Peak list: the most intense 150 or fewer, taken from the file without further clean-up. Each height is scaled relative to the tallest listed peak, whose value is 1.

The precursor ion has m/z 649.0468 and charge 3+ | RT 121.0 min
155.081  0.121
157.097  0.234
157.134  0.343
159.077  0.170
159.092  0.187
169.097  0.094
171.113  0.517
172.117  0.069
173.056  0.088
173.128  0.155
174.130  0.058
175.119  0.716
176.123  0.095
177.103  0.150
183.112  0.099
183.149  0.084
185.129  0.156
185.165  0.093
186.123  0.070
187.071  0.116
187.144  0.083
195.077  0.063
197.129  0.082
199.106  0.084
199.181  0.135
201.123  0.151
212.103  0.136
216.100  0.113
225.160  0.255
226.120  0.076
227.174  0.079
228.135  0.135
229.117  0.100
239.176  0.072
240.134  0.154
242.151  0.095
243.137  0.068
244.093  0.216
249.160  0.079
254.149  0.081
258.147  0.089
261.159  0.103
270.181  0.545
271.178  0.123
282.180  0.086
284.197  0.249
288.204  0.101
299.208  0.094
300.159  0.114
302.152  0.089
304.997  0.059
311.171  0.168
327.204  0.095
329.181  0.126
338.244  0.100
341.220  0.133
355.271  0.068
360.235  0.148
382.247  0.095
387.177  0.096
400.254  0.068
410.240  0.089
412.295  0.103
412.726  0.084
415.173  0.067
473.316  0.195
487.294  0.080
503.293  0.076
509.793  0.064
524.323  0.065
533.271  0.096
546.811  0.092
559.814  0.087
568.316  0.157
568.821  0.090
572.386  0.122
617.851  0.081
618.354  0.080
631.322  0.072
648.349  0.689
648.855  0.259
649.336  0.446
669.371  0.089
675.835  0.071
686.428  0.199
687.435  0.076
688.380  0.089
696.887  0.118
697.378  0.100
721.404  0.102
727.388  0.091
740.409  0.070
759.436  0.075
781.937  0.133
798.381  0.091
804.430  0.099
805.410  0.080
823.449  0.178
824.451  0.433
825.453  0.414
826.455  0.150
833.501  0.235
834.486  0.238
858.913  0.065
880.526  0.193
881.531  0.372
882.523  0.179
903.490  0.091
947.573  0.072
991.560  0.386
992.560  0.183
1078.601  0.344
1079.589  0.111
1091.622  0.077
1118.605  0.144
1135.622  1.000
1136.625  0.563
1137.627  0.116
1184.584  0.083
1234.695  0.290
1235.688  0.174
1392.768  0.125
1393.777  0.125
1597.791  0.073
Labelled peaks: 175.119: y1 | 360.235: y2 | 473.316: y3 | 572.386: y4 | 686.428: y5 | 833.501: y6 | 991.560: y8 | 1078.601: y9 | 1135.622: y10 | 568.316: y10²⁺ | 1234.695: y11 | 617.851: y11²⁺ | 1392.768: y13 | 696.887: y13²⁺ | 781.937: y15²⁺ | 157.097: b2 | 270.181: b3 | 1118.605: y10-NH3 | 688.380: y13-NH3²⁺ | 228.135: int GIG | 240.134: int GTV-H2O | 258.147: int GTV | 284.197: int GLL | 327.204: int NVL | 329.181: int GIGT | 341.220: int GLLG | 176.123: y1 isotope | 568.821: y10²⁺ isotope | 618.354: y11²⁺ isotope | 687.435: y5 isotope | 992.560: y8 isotope | 1136.625: y10 isotope | 1137.627: y10 2nd isotope | 1235.688: y11 isotope | 1393.777: y13 isotope
Proposed peptides:
1. VGLLGIGTVGSGTFNVLK[Carbamidomethyl]R (90%)
Modified residues: carbamidomethylation on K18 | Molecular formula: C87H149N25O25 | Precursor error: +1.5 ppm | Share of listed intensity explained: 40% | Protein match: Homoserine dehydrogenase (thrA, Q1LLY1)

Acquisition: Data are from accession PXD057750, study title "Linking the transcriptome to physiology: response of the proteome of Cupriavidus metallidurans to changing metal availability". Organism(s): Cupriavidus metallidurans CH34. Sample details: medium: Tris-buffered mineral salt medium with sodium gluconate. The enzyme used for digestion was trypsin. Acquisition: HCD on Orbitrap Exploris 480.